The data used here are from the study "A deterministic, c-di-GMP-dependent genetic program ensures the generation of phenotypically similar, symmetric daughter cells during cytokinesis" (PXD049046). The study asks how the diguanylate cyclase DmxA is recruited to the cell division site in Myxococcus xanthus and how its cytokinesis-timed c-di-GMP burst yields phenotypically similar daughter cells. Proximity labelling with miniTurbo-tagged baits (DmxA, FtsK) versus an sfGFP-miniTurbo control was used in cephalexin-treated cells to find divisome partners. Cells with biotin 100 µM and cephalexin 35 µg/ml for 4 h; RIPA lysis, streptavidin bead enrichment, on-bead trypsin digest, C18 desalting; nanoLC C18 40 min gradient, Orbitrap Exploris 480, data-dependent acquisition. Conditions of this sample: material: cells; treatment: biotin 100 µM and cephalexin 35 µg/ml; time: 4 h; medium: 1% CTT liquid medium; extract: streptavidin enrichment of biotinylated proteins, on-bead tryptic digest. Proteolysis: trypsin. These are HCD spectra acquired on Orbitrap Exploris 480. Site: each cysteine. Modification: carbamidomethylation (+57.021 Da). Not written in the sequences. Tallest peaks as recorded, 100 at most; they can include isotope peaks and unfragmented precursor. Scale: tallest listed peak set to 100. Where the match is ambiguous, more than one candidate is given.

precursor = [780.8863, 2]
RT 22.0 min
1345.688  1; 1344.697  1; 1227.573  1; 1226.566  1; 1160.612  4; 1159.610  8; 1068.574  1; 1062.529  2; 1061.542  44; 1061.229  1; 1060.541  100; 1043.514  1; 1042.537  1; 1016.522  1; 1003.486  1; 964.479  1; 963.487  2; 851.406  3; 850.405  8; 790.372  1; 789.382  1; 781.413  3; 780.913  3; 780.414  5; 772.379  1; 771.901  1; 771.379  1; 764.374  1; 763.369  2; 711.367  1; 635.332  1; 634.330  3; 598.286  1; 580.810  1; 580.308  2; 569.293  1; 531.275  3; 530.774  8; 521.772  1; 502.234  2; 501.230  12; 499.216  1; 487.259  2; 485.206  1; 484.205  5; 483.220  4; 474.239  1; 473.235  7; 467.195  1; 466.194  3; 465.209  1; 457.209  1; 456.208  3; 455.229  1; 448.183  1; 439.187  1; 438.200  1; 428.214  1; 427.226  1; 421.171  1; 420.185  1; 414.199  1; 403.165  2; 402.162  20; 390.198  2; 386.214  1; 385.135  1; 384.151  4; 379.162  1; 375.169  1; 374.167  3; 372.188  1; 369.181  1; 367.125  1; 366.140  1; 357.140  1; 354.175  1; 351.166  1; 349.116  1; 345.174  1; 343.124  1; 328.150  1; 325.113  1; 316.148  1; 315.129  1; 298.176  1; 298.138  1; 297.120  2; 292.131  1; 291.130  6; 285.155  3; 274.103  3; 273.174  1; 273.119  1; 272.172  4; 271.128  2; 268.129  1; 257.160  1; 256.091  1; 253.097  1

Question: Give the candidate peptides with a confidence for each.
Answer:
1) SEGQVPISEFTNPR [firm]

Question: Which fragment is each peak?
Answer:
m/z 256.091: b3-18
m/z 272.172: y2
m/z 273.174: y2 isotope
m/z 274.103: b3
m/z 285.155: internal GQV
m/z 297.120: internal EGQ-18
m/z 298.176: internal PIS
m/z 315.129: internal EGQ
m/z 374.167: a4
m/z 375.169: a4 isotope
m/z 384.151: b4-18
m/z 385.135: b4-17
m/z 386.214: y3
m/z 402.162: b4
m/z 403.165: b4 isotope
m/z 414.199: internal EGQV
m/z 473.235: a5
m/z 474.239: a5 isotope
m/z 483.220: b5-18
m/z 484.205: b5-17
m/z 485.206: b5-17 isotope
m/z 487.259: y4
m/z 501.230: b5
m/z 502.234: b5 isotope
m/z 521.772: y9-18^2
m/z 530.774: y9^2
m/z 531.275: y9^2 isotope
m/z 580.308: y10^2
m/z 580.810: y10^2 isotope
m/z 598.286: b6
m/z 634.330: y5
m/z 635.332: y5 isotope
m/z 711.367: b7
m/z 763.369: y6
m/z 764.374: y6 isotope
m/z 772.379: p-17^2
m/z 850.405: y7
m/z 851.406: y7 isotope
m/z 963.487: y8
m/z 1042.537: y9-18
m/z 1043.514: y9-17
m/z 1060.541: y9
m/z 1061.542: y9 isotope
m/z 1159.610: y10
m/z 1160.612: y10 isotope
m/z 1344.697: y12

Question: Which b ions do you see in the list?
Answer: b3, b4, b5, b6 and b7.

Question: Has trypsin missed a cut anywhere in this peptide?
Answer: There are none.

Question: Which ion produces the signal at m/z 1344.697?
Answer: The peak at m/z 1344.697 comes from y12, that is, the last 12 residues (GQVPISEFTNPR), charge 1+.

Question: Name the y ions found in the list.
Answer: y2, y3, y4, y5, y6, y7, y8, y9, y10 and y12.